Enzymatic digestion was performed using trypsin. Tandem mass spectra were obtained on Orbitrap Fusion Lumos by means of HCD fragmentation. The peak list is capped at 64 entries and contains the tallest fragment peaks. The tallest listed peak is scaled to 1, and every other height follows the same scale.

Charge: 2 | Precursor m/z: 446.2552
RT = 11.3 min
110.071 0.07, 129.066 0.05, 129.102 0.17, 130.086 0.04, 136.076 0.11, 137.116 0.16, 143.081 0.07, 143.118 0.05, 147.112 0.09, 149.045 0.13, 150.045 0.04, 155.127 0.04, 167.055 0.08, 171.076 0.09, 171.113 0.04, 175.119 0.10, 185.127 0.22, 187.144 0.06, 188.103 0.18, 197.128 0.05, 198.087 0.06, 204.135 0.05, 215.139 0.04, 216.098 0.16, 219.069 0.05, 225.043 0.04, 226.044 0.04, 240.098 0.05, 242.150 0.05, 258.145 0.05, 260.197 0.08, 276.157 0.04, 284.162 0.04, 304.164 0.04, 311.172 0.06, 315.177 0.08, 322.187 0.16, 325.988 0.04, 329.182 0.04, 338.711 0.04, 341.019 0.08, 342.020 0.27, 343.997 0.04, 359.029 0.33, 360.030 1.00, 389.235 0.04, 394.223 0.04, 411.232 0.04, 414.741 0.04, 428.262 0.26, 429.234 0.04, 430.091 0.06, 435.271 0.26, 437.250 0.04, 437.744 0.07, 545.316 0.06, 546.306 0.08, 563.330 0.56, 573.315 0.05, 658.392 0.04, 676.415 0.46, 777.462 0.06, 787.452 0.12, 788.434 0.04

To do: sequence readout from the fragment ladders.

The precursor, m/z 446.2552 with charge state 2+, has neutral mass 890.496 Da.

The y-ion series, read from the C-terminus, with a start of 19.018 (water plus a proton):
y1 185.127: +166.109 = R(+10.01)
y2 322.187: +137.060 = H
y3 435.271: +113.084 = L/I
y4 563.330: +128.059 = Q
y5 676.415: +113.085 = L/I
y6 777.462: +101.047 = T
Delta mass, final y ion to intact peptide (MH+): 114.04 = N

The b-ion series, read from the N-terminus, with a start of 1.007 (one proton):
b2 216.098: +215.091 = a mass that would fit N + T, or Q + S
b3 329.182: +113.084 = L/I

Match = NTLQLHR[Label:13C(6)15N(4)], mass (calc.) = 890.496 Da. Caveat: nothing in these steps tells L from I.

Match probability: 99%
Peak annotations:
- H immonium, 110.071
- y1, 185.127
- a2, 188.103
- b2-H2O, 198.087
- b2, 216.098
- b3-H2O, 311.172
- y2, 322.187
- b3, 329.182
- y5++, 338.711
- y6++, 389.235
- y3, 435.271
- p-H2O++, 437.250
- p-NH3++, 437.744
- y4-H2O, 545.316
- y4-NH3, 546.306
- y4, 563.330
- y5, 676.415
- y6, 777.462